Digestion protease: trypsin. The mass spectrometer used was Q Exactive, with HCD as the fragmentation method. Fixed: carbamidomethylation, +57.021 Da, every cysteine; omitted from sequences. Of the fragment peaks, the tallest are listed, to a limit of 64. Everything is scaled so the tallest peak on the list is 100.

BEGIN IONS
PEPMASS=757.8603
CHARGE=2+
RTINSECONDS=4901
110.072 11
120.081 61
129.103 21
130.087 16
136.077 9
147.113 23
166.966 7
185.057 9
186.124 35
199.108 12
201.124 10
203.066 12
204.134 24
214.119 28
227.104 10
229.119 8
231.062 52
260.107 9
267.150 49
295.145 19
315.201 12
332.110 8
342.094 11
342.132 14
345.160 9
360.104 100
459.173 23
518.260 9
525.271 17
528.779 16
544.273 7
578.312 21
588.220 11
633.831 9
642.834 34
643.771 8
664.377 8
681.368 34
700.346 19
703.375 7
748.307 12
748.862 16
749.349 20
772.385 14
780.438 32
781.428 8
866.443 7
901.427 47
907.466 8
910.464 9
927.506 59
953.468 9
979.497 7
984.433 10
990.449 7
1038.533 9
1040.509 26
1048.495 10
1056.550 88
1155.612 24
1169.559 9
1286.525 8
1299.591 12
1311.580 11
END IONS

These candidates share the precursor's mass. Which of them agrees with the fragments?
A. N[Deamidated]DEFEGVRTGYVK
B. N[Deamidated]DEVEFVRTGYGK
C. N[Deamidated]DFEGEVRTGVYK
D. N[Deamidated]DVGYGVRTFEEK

B
How many b and y ions match? 7 for A, 18 for B, 4 for C and 4 for D.

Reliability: 0.99
Identified fragments: {"360.104": "b3", "1056.550": "y9", "120.081": "imm(F)", "927.506": "y8", "231.062": "b2", "186.124": "y2-H2O", "681.368": "y6", "642.834": "y11++", "780.438": "y7", "1155.612": "y10", "204.134": "y2", "459.173": "b4", "147.113": "y1", "578.312": "y10++", "129.103": "y1-H2O", "749.349": "p-NH3++", "700.346": "y12++", "525.271": "y5", "130.087": "y1-NH3", "748.862": "p-H2O++", "528.779": "y9++", "203.066": "a2", "588.220": "b5", "1311.580": "b11", "342.094": "b3-H2O", "201.124": "internal EV-CO", "1038.533": "y9-H2O", "633.831": "y11-H2O++", "136.077": "imm(Y)", "332.110": "a3", "229.119": "internal EV", "990.449": "b8"}